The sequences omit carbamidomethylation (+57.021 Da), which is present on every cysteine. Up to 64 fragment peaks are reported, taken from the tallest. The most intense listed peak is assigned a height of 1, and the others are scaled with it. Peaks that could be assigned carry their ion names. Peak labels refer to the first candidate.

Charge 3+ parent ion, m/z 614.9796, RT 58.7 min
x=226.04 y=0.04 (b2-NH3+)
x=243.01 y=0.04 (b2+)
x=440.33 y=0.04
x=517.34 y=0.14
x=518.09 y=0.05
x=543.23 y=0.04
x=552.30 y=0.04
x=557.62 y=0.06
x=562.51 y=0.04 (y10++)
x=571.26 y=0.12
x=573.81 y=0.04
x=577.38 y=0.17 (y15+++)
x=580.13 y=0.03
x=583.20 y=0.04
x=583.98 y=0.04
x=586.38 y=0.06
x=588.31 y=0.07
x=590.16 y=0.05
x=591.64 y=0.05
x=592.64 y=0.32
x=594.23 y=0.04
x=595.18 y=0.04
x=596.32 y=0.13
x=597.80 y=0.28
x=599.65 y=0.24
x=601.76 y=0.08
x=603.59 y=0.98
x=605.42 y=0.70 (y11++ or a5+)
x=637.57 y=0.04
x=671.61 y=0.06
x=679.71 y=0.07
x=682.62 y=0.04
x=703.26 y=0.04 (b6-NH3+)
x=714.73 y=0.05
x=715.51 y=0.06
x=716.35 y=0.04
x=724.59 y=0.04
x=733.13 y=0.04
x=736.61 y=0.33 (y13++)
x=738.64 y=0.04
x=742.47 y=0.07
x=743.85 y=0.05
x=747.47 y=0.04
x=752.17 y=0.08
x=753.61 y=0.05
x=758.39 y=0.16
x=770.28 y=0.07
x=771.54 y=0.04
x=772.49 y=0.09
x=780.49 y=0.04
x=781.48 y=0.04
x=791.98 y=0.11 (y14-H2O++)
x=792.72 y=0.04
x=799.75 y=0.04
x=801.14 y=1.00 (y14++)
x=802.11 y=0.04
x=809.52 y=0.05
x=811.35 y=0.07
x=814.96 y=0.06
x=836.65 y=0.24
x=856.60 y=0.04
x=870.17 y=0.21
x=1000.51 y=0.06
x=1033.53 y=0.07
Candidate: NQENFSSVLYKESLGK, 90%
Modifications: none
Elemental formula: C81H127N21O28
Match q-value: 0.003
Organism: Mus musculus
Measured neutral mass: 1841.917 Da
Order not shown by the fragments: N4-S6, S7-K16

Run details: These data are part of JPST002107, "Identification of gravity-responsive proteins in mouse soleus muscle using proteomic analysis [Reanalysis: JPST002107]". Origin (species): Mus musculus. Experimental condition: strain: C57BL/6J; material: soleus muscle; treatment: hindlimb unloading. Protease used: trypsin. Instrument = LTQ Orbitrap Elite. Fragment masses are of low resolution, good to about 0.5 m/z.